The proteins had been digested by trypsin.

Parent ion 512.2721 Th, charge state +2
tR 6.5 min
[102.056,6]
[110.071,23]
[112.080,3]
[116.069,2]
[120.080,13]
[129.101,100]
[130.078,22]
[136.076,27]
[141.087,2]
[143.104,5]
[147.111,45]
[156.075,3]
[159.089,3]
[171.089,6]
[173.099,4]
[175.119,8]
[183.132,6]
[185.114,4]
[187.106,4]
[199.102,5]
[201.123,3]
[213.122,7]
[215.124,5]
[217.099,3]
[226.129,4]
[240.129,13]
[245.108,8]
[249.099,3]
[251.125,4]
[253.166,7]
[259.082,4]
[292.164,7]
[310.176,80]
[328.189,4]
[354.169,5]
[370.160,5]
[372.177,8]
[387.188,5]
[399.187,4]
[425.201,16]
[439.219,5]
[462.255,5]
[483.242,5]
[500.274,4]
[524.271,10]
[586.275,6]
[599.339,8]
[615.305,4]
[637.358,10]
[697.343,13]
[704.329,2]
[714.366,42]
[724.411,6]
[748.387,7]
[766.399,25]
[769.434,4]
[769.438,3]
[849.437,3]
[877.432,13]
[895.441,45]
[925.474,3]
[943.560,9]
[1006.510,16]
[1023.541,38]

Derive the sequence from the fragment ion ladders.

The neutral mass of the precursor (m/z 512.2721, 2+) is 1022.530 Da.

y ions, from the C-terminus, starting at water plus a proton (19.018):
y1 147.111: +128.093 = K
y2 310.176: +163.065 = Y
y3 425.201: +115.025 = D
y4 524.271: +99.070 = V
y5 637.358: +113.087 = L/I
y6 766.399: +129.041 = E
y7 895.441: +129.042 = E
Gap between the last y ion and the whole peptide (MH+): 128.10 = K

Stepping through the b ions from the N-terminus, beginning from a proton (1.007):
b 387.188: +386.181 = an unassigned stretch
b 500.274: +113.086 = L/I
b 599.339: +99.065 = V
b 714.366: +115.027 = D
b 877.432: +163.066 = Y
The last b ion falls 128.09 short of MH+ minus water, which corresponds to K

The matching sequence is KEELVDYK, which has a calculated mass of 1022.528 Da. The steps do not tell L from I, so the letters chosen there are not shown by the ladders.

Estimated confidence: 99%
Annotation: 129.101 (y1-H2O) | 310.176 (y2) | 147.111 (y1) | 895.441 (y7) | 714.366 (b6) | 1023.541 (precursor) | 136.076 (immonium Y) | 766.399 (y6) | 425.201 (y3) | 877.432 (b7) | 697.343 (b6-NH3) | 637.358 (y5) | 524.271 (y4) | 372.177 (internal EEL) | 599.339 (b5) | 292.164 (y2-H2O) | 748.387 (y6-H2O) | 102.056 (immonium E) | 483.242 (b4-NH3) | 354.169 (internal EEL-H2O) | 439.219 (b7++) | 370.160 (b3-NH3) | 387.188 (b3) | 328.189 (internal LVD) | 500.274 (b4) | 849.437 (a7)